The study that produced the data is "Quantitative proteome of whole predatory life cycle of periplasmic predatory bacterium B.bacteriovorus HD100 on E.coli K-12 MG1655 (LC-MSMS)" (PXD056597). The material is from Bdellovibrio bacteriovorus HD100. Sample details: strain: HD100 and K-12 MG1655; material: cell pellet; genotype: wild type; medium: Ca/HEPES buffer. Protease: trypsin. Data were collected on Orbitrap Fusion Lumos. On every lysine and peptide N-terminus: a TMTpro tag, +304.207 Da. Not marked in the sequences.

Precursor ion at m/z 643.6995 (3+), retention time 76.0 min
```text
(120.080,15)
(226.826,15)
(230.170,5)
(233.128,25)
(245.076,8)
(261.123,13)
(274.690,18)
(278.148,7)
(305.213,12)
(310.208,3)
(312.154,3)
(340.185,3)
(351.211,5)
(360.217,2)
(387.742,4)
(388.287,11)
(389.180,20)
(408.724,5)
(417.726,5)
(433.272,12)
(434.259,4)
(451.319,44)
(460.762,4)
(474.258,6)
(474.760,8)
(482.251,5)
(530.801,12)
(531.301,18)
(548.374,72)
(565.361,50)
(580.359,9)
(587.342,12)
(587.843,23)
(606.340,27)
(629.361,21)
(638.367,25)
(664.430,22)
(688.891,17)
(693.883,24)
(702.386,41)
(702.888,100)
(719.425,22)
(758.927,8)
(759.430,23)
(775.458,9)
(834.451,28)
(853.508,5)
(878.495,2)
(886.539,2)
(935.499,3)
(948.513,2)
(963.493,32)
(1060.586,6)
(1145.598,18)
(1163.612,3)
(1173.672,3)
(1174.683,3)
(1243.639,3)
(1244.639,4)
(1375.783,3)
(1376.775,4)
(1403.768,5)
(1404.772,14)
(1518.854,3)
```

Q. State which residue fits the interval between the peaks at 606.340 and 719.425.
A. The difference is 113.085, which corresponds to leucine or isoleucine (L/I), residue mass 113.084.

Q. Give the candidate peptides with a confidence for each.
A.
* EATIDELSFAPK (0.99)

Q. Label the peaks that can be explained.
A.
120.080,immonium F
274.690,y2²⁺
305.213,whole tag
310.208,y3²⁺
434.259,b1
451.319,y1
548.374,y2
606.340,b3
719.425,b4
834.451,b5
853.508,y5
935.499,a6
963.493,b6
1145.598,b8-H2O
1163.612,b8

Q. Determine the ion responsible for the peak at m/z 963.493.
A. The peak at m/z 963.493 is assigned to b6, which represents the first 6 residues (EATIDE), charge 1+.